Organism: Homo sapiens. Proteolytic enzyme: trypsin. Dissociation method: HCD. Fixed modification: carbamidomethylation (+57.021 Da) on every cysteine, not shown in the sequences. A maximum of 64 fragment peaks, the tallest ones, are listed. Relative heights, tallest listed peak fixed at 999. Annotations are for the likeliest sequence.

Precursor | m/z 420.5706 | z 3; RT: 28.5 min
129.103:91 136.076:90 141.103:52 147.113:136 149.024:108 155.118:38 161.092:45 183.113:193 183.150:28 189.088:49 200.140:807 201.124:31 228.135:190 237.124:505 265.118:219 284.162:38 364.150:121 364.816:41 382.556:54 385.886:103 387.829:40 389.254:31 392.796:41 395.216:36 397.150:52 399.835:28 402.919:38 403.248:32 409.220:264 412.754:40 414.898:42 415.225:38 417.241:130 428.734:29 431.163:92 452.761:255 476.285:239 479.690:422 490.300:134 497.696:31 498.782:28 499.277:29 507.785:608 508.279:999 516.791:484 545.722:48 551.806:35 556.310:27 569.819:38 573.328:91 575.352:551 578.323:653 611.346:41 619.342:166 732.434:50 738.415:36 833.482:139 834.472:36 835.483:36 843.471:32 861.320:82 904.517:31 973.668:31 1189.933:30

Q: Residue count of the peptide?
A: Length: 11 residues.

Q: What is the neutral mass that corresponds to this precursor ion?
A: Neutral mass = 3 × (m/z − 1.00728) = 1258.690 Da.

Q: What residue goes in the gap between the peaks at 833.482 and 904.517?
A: Between the peaks lies a gap of 71.035, matching alanine (A), for which the residue mass is 71.037.

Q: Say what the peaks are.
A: y1 +K (147.113), y4 +SQK (490.300), y5 +E (619.342), y6 +L (732.434), y7 +T (833.482), y7++ (417.241), y8 +A (904.517), y8++ (452.761), y9++ +Q (516.791), y10++ +I (573.328), y10+++ (382.556), b2 +NI (228.135), y1-H2O (129.103), y9-H2O++ (507.785), y9-NH3++ (508.279), b4-H2O (409.220), a2 (200.140), parent-NH3+++ (414.898)

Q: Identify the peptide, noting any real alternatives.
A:
1. NIQATLESQKK (confidence 0.99)